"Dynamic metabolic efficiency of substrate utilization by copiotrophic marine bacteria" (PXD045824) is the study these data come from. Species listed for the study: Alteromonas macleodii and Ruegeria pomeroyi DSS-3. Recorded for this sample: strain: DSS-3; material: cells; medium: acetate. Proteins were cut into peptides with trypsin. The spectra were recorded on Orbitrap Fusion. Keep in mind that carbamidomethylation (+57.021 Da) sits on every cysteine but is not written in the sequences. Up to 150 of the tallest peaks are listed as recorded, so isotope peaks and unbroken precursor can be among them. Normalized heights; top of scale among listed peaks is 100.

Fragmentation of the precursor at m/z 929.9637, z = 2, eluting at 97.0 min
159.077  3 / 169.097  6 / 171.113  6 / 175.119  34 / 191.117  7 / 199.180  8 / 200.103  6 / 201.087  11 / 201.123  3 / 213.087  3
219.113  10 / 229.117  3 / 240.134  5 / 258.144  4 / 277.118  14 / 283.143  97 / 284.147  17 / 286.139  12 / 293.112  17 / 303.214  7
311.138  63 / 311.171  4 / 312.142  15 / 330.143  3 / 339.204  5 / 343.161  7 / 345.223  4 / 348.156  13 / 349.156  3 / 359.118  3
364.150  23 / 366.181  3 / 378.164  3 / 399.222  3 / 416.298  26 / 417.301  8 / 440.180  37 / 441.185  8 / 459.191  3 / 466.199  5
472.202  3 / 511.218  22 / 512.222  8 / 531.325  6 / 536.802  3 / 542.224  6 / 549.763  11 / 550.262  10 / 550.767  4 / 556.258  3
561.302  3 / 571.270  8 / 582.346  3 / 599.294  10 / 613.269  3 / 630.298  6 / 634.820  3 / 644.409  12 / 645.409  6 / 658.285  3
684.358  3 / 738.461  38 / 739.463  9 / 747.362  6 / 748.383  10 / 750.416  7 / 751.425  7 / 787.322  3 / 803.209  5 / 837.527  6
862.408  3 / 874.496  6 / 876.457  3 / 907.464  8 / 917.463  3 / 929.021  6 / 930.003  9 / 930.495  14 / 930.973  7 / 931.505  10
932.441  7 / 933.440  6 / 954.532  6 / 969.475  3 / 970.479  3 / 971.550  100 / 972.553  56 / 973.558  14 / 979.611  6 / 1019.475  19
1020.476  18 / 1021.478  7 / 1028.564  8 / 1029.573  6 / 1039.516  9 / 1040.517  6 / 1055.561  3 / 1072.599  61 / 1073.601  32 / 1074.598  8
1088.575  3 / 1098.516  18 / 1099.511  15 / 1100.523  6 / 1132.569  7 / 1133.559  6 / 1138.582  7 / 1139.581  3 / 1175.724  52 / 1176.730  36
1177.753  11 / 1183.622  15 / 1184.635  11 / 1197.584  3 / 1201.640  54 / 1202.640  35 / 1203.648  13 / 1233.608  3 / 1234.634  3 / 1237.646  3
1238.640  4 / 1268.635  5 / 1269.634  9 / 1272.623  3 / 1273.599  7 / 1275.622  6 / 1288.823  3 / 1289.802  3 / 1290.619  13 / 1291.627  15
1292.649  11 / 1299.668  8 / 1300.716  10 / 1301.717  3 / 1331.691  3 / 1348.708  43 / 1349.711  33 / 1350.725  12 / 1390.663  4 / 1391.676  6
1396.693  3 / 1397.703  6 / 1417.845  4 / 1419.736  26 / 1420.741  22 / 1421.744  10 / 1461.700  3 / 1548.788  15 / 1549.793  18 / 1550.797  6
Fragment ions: 175.119 = y1 +R, 303.214 = y2 +K, 416.298 = y3 +L, 531.325 = y4 +D, 644.409 = y5 +L, 874.496 = y7 +TE, 971.550 = y8 +P, 1072.599 = y9 +T, 536.802 = y9++, 1201.640 = y10 +E, 1348.708 = y11 +F, 1419.736 = y12 +A, 1548.788 = y13 +E, 311.138 = b2 +FY, 440.180 = b3 +E, 511.218 = b4 +A, 658.285 = b5 +F, 787.322 = b6 +E, 954.532 = y8-NH3, 1183.622 = y10-H2O, 1331.691 = y11-NH3, 283.143 = a2, 191.117 = internal AF-CO, 201.087 = internal EA, 201.123 = internal LD-CO, 219.113 = internal AF, 229.117 = internal LD, 277.118 = internal FE, 293.112 = internal YE, 330.143 = internal EAF-H2O, 348.156 = internal EAF, 364.150 = internal YEA, 378.164 = internal FET, 556.258 = internal PTELD, 284.147 = a2 iso1, 312.142 = b2 iso1, 349.156 = internal EAF iso1, 417.301 = y3 iso1, 441.185 = b3 iso1, 512.222 = b4 iso1, 645.409 = y5 iso1, 972.553 = y8 iso1, 973.558 = y8 iso2, 1073.601 = y9 iso1, 1074.598 = y9 iso2, 1184.635 = y10-H2O iso1, 1202.640 = y10 iso1, 1203.648 = y10 iso2, 1349.711 = y11 iso1, 1350.725 = y11 iso2, 1420.741 = y12 iso1, 1421.744 = y12 iso2, 1549.793 = y13 iso1, 1550.797 = y13 iso2
Peptide: FYEAFETPTELDLKR [very high]
Modifications: none
Molecular formula: C86H127N19O27
Mass error: -1.1 ppm
Matched intensity: 60%
Bond coverage: 12 of 14
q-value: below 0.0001
From protein: Glutamate--tRNA ligase 1 (gltX1, Q5LWB2)
Residues: 95-109
Taxon: Ruegeria pomeroyi
Observed mass: 1857.913 Da
Probable second peptide in the scan: AASRPVNDSAEVAQVGTISANGESEIGR [z=3] - 345.223 = y3, 561.302 = y5, 747.362 = y7, 932.441 = y9, 969.475 = b10, 1019.475 = y10, 1098.516 = b11, 1197.584 = b12, 1233.608 = y12, 1290.619 = y13